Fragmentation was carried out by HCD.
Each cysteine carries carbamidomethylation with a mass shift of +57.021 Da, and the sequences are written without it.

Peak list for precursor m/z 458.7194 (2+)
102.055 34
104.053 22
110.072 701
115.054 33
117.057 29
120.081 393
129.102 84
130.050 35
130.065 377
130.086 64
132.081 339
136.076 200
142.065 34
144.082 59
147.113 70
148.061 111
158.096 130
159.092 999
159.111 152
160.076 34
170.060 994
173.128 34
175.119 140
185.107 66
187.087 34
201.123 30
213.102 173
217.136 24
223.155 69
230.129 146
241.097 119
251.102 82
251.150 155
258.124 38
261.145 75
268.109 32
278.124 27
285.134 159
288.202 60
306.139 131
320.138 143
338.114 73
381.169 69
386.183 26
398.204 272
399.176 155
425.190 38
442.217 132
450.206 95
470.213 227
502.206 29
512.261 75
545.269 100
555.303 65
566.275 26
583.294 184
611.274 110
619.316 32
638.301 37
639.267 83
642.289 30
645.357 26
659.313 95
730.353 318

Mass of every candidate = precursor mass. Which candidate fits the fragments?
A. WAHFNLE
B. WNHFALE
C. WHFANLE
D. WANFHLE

D, which is WANFHLE. Matching b and y ions: 5 for A, 3 for B, 3 for C and 7 for D.

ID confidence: 99%
Fragment matches:
mz,ion
102.06,immonium E
110.07,immonium H
120.08,immonium F
130.05,y1-H2O
148.06,y1
159.09,immonium W
223.16,int(HL-CO)
230.13,a2
251.15,int(HL)
258.12,b2
261.15,y2
285.13,int(FH)
320.14,b5-NH3(2+)
398.20,y3
399.18,int(NFH)
450.21,precursor-NH3(2+)
470.21,int(ANFH)
502.21,b4-NH3
512.26,int(NFHL)
545.27,y4
639.27,b5-NH3
642.29,y5-NH3
659.31,y5
730.35,y6